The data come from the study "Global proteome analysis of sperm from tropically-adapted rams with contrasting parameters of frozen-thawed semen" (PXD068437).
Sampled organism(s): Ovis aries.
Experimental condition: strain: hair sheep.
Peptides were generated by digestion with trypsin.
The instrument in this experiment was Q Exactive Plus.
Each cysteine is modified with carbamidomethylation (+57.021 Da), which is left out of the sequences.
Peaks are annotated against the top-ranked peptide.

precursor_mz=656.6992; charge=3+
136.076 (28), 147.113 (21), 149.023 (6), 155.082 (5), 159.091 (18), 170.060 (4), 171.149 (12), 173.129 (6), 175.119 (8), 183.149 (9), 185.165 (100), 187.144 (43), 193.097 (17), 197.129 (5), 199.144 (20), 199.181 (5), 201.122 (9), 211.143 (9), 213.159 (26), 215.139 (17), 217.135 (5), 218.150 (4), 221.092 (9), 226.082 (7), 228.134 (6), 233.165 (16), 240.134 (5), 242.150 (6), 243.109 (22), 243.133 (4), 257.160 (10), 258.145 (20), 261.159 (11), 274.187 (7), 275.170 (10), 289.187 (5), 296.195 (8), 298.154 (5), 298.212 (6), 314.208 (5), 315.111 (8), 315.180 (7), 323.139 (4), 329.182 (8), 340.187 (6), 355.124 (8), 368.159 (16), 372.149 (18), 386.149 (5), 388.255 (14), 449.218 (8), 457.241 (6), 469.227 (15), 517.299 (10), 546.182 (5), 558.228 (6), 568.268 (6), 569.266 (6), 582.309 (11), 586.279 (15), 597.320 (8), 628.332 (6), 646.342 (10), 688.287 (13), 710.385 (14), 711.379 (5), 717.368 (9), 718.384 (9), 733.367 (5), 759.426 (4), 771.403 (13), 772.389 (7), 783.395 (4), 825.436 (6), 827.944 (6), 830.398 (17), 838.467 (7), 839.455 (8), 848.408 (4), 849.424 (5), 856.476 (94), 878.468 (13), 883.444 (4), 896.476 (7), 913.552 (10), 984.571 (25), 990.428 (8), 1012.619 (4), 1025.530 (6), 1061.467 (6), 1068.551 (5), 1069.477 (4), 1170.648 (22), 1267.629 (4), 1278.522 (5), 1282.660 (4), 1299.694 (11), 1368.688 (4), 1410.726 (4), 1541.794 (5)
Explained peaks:
- 147.11: y1 +K
- 275.17: y2 +Q
- 388.26: y3 +L
- 517.30: y4 +E
- 646.34: y5 +E
- 759.43: y6 +I
- 856.48: y7 +P
- 984.57: y8 +K
- 1170.65: y9 +W
- 1299.69: y10 +E
- 1541.79: y12 +NQ
- 771.40: y12++
- 827.94: y13++ +I
- 878.47: y14++ +T
- 213.16: b2 +LV
- 314.21: b3 +T
- 257.16: y2-H2O
- 258.15: y2-NH3
- 628.33: y5-H2O
- 838.47: y7-H2O
- 839.46: y7-NH3
- 1282.66: y10-NH3
- 1410.73: y11-NH3
- 296.20: b3-H2O
- 185.17: a2
- 173.13: internal-VT-CO
- 183.15: internal-PI-CO
- 187.14: internal-TI-CO
- 197.13: internal-TI-H2O
- 201.12: internal-VT
- 211.14: internal-PI
- 215.14: internal-TI
- 228.13: internal-IN
- 242.15: internal-LQ
- 243.11: internal-NQ
- 243.13: internal-IE
- 315.18: internal-WK
- 329.18: internal-TIN
- 340.19: internal-PIE
- 372.15: internal-NQE
- 457.24: internal-TINQ
- 469.23: internal-PIEE
- 558.23: internal-NQEW
- 582.31: internal-PIEEL
- 159.09: imm. W
Match: LVTINQEWKPIEELQK
Estimated probability: 99%
PTMs: none | Elemental formula: C90H146N22O27 | Mass error: +1.5 ppm | Share of listed intensity explained: 61% | Backbone bonds with an ion: 13 of 15 | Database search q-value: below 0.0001 | Taxon: Ovis aries